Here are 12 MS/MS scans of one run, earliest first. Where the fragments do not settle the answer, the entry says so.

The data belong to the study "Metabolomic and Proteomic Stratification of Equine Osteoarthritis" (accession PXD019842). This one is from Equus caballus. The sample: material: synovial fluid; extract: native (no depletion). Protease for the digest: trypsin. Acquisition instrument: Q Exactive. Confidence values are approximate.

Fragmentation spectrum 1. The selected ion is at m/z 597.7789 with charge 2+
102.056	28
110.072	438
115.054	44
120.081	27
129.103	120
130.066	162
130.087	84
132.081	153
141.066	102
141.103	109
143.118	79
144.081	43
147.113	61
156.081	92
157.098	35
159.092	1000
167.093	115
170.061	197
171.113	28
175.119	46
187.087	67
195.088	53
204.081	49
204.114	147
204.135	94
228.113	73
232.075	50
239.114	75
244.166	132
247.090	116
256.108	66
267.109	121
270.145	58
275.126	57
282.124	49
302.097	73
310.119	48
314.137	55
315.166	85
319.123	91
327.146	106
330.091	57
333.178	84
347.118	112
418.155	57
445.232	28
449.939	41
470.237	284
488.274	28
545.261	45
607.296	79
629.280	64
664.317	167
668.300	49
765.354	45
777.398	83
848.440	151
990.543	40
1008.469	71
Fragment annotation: 110.072: imm H | 129.103: y1-H2O | 130.087: y1-NH3 | 143.118: int. IG-CO | 147.113: y1 | 159.092: imm W | 167.093: int. GH-CO | 171.113: int. IG | 195.088: int. GH | 204.081: int. C[Carbamidomethyl]A-CO | 232.075: int. C[Carbamidomethyl]A | 275.126: int. HH | 315.166: y2-H2O | 319.123: a2 | 333.178: y2 | 347.118: b2 | 418.155: b3 | 445.232: int. IGHH | 470.237: y3 | 607.296: y4 | 664.317: y5 | 777.398: y6 | 848.440: y7 | 1008.469: y8
Peptide: WC[Carbamidomethyl]AIGHHE[Carbamidomethyl]K
Est. probability: 75%

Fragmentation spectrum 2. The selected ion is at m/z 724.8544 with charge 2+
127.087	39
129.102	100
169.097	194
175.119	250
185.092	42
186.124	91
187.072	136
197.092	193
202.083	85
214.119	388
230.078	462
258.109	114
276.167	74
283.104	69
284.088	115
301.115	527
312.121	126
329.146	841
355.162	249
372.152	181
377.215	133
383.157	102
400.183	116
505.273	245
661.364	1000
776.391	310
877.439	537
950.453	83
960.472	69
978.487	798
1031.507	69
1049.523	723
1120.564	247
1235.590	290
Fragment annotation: 175.119: y1 | 186.124: a2 | 187.072: int. DA | 197.092: b2-NH3 | 202.083: int. ND-CO | 214.119: b2 | 230.078: int. ND | 258.109: int. DAA | 276.167: y2 | 301.115: int. NDA | 312.121: b3-NH3 | 329.146: b3 | 372.152: int. NDAA | 377.215: y3 | 383.157: b4-NH3 | 400.183: b4 | 505.273: y4 | 661.364: y6 | 776.391: y7 | 877.439: y8 | 960.472: y9-H2O | 978.487: y9 | 1031.507: y10-H2O | 1049.523: y10 | 1120.564: y11 | 1235.590: y12
Peptide: VNDAATTDGVQTTR
Est. probability: 75%

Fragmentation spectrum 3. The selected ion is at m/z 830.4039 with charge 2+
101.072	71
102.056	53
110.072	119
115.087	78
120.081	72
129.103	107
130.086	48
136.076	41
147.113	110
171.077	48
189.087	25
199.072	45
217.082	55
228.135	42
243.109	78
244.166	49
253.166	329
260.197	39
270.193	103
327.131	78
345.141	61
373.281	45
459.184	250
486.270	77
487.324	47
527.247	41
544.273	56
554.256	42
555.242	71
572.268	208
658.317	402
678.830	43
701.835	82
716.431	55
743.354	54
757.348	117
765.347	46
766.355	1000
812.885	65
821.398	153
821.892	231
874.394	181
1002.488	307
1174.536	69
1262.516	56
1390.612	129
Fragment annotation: 102.056: imm E | 129.103: y1-H2O | 130.086: y1-NH3 | 136.076: imm Y | 147.113: y1 | 253.166: b2-NH3 | 270.193: b2 | 486.270: b4 | 658.317: b6 | 757.348: b14²⁺ | 765.347: y14-NH3²⁺ | 821.398: precursor-H2O²⁺ | 821.892: precursor-NH3²⁺ | 1002.488: y9 | 1174.536: y11 | 1390.612: y13
Peptide: LRSEGDGVYALNSEK, carrying a sodium ion in place of a proton (+21.982 Da) at an undetermined site
Est. probability: 40%

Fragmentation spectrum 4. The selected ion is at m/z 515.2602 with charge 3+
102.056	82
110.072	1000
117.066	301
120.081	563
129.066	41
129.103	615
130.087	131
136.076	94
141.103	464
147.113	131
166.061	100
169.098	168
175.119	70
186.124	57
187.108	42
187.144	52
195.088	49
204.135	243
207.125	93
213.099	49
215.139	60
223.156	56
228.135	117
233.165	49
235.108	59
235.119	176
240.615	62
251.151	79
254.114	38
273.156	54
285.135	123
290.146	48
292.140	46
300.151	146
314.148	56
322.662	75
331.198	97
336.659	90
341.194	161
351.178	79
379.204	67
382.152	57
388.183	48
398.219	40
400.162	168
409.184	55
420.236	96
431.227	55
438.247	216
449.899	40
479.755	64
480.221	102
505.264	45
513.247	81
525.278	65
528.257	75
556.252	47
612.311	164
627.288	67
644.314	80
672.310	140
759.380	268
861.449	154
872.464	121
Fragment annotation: 110.072: imm H | 117.066: a1 | 120.081: imm F | 129.103: y1-H2O | 130.087: y1-NH3 | 147.113: y1 | 186.124: y2-H2O | 187.108: y2-NH3 | 195.088: int. HG | 204.135: y2 | 207.125: int. PH-CO | 223.156: int. HL-CO | 235.108: int. FS | 235.119: int. PH | 251.151: int. HL | 273.156: b2 | 285.135: int. FH | 292.140: int. PHG | 336.659: b5²⁺ | 341.194: y3 | 388.183: b3 | 398.219: int. FHL | 400.162: int. DFH | 409.184: int. SSPH | 420.236: y4-H2O | 438.247: y4 | 505.264: y9²⁺ | 513.247: int. DFHL | 525.278: y5 | 528.257: int. KDFH | 612.311: y6 | 644.314: a5 | 672.310: b5 | 759.380: y7 | 872.464: y8
Peptide: [Carbamidomethyl]-SKDFHLFSSPHGK
Est. probability: 60%
Competing matches: SK[Carbamidomethyl]DFHLFSSPHGK - 15%
Same sequence; the site is what is uncertain.

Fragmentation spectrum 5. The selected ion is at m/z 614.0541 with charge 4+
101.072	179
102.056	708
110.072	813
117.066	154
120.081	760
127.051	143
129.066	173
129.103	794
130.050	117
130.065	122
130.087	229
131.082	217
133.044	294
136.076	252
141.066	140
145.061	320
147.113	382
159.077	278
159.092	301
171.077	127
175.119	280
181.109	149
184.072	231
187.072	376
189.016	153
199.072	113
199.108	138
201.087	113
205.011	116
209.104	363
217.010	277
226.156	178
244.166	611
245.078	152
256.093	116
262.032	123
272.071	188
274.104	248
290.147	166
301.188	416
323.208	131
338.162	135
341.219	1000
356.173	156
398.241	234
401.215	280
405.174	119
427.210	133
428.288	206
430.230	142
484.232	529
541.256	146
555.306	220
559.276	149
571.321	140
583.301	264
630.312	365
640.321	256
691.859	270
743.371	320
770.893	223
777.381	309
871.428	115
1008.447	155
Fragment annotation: 102.056: imm E | 110.072: imm H | 120.081: imm F | 129.103: y1-H2O | 130.087: y1-NH3 | 147.113: y1 | 181.109: a2 | 209.104: b2 | 226.156: y2-H2O | 244.166: y2 | 256.093: int. SGE-H2O | 274.104: int. SGE | 323.208: y3-H2O | 338.162: b3-H2O | 341.219: y3 | 356.173: b3 | 427.210: b4 | 484.232: b5 | 555.306: y9²⁺ | 583.301: b6 | 640.321: b7 | 691.859: y12²⁺ | 770.893: y14²⁺
Peptide: HAFAGVGSGESASGEAFH[Carbamidomethyl]VEKPPK
Est. probability: 40%
Competing matches: HAFAGVGSGESASGEAFHVEK[Carbamidomethyl]PPK - 15%; HAFAGVGSGESASGEAFHVE[Carbamidomethyl]KPPK - 10%
Same sequence; the site is what is uncertain.

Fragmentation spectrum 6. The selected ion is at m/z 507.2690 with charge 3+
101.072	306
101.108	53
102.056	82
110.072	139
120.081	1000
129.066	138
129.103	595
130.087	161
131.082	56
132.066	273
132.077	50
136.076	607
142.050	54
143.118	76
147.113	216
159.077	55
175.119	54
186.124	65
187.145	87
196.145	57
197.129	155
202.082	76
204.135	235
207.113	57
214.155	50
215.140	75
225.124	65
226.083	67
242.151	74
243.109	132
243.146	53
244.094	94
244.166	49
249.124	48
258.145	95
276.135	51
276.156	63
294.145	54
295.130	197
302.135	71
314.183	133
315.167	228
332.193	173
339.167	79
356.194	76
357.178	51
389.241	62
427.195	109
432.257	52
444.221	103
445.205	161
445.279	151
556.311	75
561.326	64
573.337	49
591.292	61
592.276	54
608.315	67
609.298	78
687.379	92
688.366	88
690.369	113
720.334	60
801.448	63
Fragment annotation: 101.072: imm Q | 101.108: a1 | 120.081: imm F | 129.103: y1-H2O | 130.087: y1-NH3 | 147.113: y1 | 186.124: y2-H2O | 204.135: y2 | 243.146: b2 | 314.183: y3-H2O | 315.167: y3-NH3 | 332.193: y3 | 356.194: int. QLN | 427.195: b4-H2O | 445.205: b4 | 445.279: y4 | 556.311: y5-NH3 | 573.337: y5 | 592.276: b5 | 687.379: y6 | 720.334: b6
Peptide: KNSN[Deamidated]FQLNQLQGK
Est. probability: 55%
Competing matches: KNSNFQLN[Deamidated]QLQGK - 25%; KNSNFQ[Deamidated]LNQLQGK - 10%; KN[Deamidated]SNFQLNQLQGK - 5%
Same sequence; the site is what is uncertain.

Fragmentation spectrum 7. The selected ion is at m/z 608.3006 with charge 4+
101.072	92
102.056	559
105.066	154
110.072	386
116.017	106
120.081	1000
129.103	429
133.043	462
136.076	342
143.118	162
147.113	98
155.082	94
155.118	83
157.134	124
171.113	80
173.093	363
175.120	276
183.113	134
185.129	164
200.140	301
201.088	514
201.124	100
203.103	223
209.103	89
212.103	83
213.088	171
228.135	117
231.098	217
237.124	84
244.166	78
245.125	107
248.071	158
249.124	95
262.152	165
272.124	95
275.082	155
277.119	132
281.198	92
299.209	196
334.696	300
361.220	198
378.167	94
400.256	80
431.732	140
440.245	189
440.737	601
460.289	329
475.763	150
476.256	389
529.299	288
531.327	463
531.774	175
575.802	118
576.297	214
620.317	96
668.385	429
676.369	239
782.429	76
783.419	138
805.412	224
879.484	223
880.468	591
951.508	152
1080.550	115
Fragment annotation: 102.056: imm E | 110.072: imm H | 120.081: imm F | 133.043: imm C(cam) | 143.118: int. AV-CO | 157.134: int. LA-CO | 171.113: int. AV | 173.093: int. AE-CO | 175.120: y1 | 183.113: b2-NH3 | 185.129: int. LA | 200.140: b2 | 201.088: int. AE | 201.124: int. VT | 203.103: int. TE-CO | 209.103: int. HA | 213.088: int. PN[Deamidated] | 228.135: int. NL | 231.098: int. TE | 245.125: y2-NH3 | 248.071: int. SC[Carbamidomethyl] | 249.124: int. EF-CO | 262.152: y2 | 272.124: int. AEA | 275.082: int. C[Carbamidomethyl]N | 277.119: int. EF | 281.198: b3-H2O | 299.209: b3 | 334.696: y6²⁺ | 361.220: y3 | 378.167: int. TEF | 400.256: b4 | 431.732: y8-H2O²⁺ | 440.737: y8²⁺ | 460.289: y4 | 476.256: y9²⁺ | 529.299: b5 | 531.327: y5 | 531.774: y10-H2O²⁺ | 576.297: y11²⁺ | 668.385: y6 | 676.369: b6 | 783.419: y7 | 805.412: b7 | 880.468: y8 | 951.508: y9 | 1080.550: y10
Peptide: KAVTEFESC[Carbamidomethyl]NLAEAPN[Deamidated]HAVVSR
Est. probability: 98%
Modifications: carbamidomethylation on C9 and deamidation on N16
Formula: C103H164N30O36S

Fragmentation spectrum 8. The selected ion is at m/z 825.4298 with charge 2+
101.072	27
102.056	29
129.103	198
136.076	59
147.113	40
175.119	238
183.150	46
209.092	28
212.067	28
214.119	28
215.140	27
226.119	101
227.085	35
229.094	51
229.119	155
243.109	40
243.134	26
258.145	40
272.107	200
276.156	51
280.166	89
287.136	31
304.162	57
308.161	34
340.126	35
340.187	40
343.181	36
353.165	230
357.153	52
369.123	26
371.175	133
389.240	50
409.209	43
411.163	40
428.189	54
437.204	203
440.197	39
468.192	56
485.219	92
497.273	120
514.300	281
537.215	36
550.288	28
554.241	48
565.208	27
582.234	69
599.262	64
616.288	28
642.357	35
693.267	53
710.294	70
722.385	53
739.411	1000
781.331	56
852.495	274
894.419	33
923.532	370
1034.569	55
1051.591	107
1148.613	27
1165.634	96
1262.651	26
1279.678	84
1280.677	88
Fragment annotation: 101.072: imm Q | 102.056: imm E | 175.119: y1 | 214.119: int. VN | 215.140: int. IE-CO | 226.119: int. PQ | 229.094: int. NN | 243.109: int. NQ | 243.134: int. IE | 272.107: b2 | 287.136: y2-NH3 | 304.162: y2 | 340.187: int. PIE | 343.181: a3 | 353.165: b3-H2O | 357.153: int. NNQ | 371.175: b3 | 428.189: int. NNQA | 468.192: b4-NH3 | 485.219: b4 | 497.273: y4-NH3 | 514.300: y4 | 582.234: b5-NH3 | 599.262: b5 | 642.357: y5 | 710.294: b6-NH3 | 722.385: y6-NH3 | 739.411: y6 | 781.331: b7-NH3 | 852.495: y7 | 894.419: b8-NH3 | 923.532: y8 | 1034.569: y9-NH3 | 1051.591: y9 | 1148.613: y10-NH3 | 1165.634: y10 | 1262.651: y11-NH3 | 1279.678: y11 | 1280.677: y11+i
Peptide: C[Pyro-carbamidomethyl]KVNNQALPQPIER
Est. probability: 75%

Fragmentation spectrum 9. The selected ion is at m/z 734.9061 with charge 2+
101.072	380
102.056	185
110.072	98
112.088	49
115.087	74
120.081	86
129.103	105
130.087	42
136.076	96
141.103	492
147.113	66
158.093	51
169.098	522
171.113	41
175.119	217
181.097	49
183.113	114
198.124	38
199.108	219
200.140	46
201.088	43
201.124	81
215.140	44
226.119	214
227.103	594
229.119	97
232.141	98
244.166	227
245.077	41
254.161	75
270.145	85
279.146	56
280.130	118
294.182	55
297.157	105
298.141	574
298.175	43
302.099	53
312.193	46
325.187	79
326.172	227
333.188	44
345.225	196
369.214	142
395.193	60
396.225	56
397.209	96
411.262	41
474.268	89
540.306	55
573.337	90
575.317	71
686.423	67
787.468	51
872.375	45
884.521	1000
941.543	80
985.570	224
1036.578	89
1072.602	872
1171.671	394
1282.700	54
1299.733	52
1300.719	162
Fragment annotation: 102.056: imm E | 112.088: imm R-NH3 | 141.103: a2 | 158.093: y1-NH3 | 169.098: b2 | 171.113: int. IG | 175.119: y1 | 181.097: int. TP-H2O | 199.108: int. TP | 201.124: int. Q[Deamidated]V-CO | 215.140: int. TL | 227.103: int. PQ[Deamidated] | 229.119: int. Q[Deamidated]V | 232.141: y2 | 270.145: a3 | 280.130: b3-H2O | 294.182: int. PTL-H2O | 298.141: b3 | 312.193: int. PTL | 326.172: int. PQ[Deamidated]V | 345.225: y3 | 369.214: a4 | 397.209: b4 | 411.262: int. PTLV | 474.268: y4 | 540.306: int. PTLVE | 573.337: y5 | 686.423: y6 | 787.468: y7 | 884.521: y8 | 985.570: y9 | 1072.602: y10 | 1171.671: y11 | 1282.700: y12-H2O | 1300.719: y12
Peptide: APQ[Deamidated]VSTPTLVEIGR
Est. probability: 99%
Modifications: deamidation on Q3
Formula: C64H109N17O22

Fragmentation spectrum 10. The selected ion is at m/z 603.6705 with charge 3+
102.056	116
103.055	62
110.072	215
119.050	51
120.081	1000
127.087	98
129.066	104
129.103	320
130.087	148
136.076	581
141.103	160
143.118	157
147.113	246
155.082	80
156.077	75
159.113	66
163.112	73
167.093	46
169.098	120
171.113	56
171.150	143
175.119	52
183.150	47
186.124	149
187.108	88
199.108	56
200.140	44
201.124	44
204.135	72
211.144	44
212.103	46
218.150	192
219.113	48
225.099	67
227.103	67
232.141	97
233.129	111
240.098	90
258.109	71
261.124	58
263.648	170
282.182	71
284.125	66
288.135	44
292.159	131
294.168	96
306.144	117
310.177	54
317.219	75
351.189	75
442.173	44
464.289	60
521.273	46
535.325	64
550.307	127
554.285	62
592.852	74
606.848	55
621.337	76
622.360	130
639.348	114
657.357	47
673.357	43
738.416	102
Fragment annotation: 102.056: a1 | 120.081: imm F | 129.103: y1-H2O | 130.087: y1-NH3 | 147.113: y1 | 159.113: y3²⁺ | 200.140: y2-H2O | 201.124: y2-NH3 | 218.150: y2 | 240.098: b2-H2O | 258.109: b2 | 288.135: int. FSA-H2O | 306.144: int. FSA | 317.219: y3 | 464.289: y4 | 535.325: y5 | 622.360: y6 | 639.348: b5-H2O | 657.357: b5 | 673.357: b12²⁺ | 738.416: b6-H2O
Peptide: EQLK[Carbamidomethyl]TVLGNFSAFVAK
Est. probability: 60%
Competing matches: [Carbamidomethyl]-EQLKTVLGNFSAFVAK - 10%
Same sequence; the site is what is uncertain.

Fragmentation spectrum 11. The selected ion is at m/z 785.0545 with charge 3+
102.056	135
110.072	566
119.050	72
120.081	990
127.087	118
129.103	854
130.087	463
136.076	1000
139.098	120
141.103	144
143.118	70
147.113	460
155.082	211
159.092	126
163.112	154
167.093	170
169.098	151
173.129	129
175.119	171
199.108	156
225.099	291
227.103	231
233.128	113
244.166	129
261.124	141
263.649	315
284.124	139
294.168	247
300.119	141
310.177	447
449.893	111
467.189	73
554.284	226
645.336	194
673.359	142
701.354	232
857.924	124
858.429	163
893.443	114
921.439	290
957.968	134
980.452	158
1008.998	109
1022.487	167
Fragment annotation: 102.056: imm E | 110.072: imm H | 120.081: imm F | 127.087: int. GP-CO | 129.103: y1-H2O | 130.087: y1-NH3 | 136.076: imm Y | 147.113: y1 | 155.082: int. GP | 199.108: int. PE-CO | 227.103: int. PE | 233.128: int. PY-CO | 261.124: int. PY | 284.124: int. GPE | 294.168: b2 | 310.177: y2 | 554.284: b4 | 673.359: a5 | 701.354: b5 | 857.924: b13²⁺ | 858.429: b13²⁺+i | 893.443: b14²⁺ | 921.439: b7 | 957.968: b15²⁺ | 980.452: y7 | 1022.487: b16²⁺
Peptide: RHPYFYGPELLFH[Carbamidomethyl]AEEYK
Est. probability: 70%

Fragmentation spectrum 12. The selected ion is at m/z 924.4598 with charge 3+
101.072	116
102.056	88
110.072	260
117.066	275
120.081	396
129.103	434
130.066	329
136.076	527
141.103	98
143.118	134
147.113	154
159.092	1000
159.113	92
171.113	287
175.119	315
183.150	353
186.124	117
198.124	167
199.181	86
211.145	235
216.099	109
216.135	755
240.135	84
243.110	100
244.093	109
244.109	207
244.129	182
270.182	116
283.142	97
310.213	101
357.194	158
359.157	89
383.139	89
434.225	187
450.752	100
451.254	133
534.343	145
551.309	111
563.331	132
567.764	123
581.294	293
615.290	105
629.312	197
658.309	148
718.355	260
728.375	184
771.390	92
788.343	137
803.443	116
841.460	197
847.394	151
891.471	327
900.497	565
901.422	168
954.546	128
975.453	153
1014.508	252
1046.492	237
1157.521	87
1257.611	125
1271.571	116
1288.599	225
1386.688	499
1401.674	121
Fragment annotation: 101.072: imm Q | 102.056: imm E | 110.072: imm H | 117.066: a1 | 120.081: imm F | 129.103: y1-H2O | 130.066: y2-NH3²⁺ | 143.118: int. GL-CO | 147.113: y1 | 159.092: imm W | 171.113: int. GL | 186.124: int. GK | 216.135: a2 | 243.110: int. NQ | 244.109: int. WG | 244.129: b2 | 357.194: int. IWG | 359.157: b3 | 434.225: y4 | 581.294: y5 | 629.312: b11²⁺ | 718.355: y6 | 788.343: b7 | 847.394: y7 | 901.422: b8 | 975.453: y8 | 1014.508: b9 | 1046.492: y9 | 1157.521: y10-NH3 | 1257.611: b11 | 1271.571: y11-NH3 | 1288.599: y11 | 1401.674: y12
Peptide: [Carbamidomethyl]-SVDGKEDLIWGLLNQAQEHFGTEK
Est. probability: 55%